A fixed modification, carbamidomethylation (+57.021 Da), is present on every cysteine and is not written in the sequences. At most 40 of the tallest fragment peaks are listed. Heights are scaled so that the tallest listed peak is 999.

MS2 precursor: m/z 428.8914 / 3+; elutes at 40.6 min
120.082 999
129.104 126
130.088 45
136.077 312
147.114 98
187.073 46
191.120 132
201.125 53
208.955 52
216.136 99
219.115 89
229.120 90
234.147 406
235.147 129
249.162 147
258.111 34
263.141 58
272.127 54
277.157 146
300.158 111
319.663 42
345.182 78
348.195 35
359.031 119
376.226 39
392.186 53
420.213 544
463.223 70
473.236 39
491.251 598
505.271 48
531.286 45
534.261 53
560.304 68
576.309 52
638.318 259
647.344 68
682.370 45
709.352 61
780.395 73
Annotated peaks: 120.082 [F immonium] | 129.104 [y1-H2O] | 130.088 [y1-NH3] | 136.077 [Y immonium] | 147.114 [y1] | 187.073 [int GE] | 191.120 [int AF-CO] | 201.125 [int VE-CO] | 216.136 [y2-H2O] | 219.115 [int AF] | 229.120 [int VE] | 234.147 [y2] | 235.147 [int YV-CO] | 249.162 [a2] | 258.111 [int AGE] | 263.141 [int YV] | 272.127 [int EAA] | 277.157 [b2] | 300.158 [int VEA] | 319.663 [y6^2+] | 345.182 [y3-H2O] | 376.226 [b3] | 392.186 [int YVE] | 420.213 [y4] | 463.223 [int YVEA] | 473.236 [y5-H2O] | 491.251 [y5] | 505.271 [b4] | 576.309 [b5] | 638.318 [y6] | 647.344 [b6] | 709.352 [y7] | 780.395 [y8]
ID: LYVEAAFAGESK (99%)
PTMs: none
Molecular formula: C59H89N13O19
Calculated mass: 1283.6398 Da
Matched intensity: 93%
Source protein: Neprilysin (MME, P08473)
Position in protein: 426-437
Species: Homo sapiens

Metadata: Sample origin: Homo sapiens. Enzymatic digestion was performed using trypsin. The fragmentation method was HCD.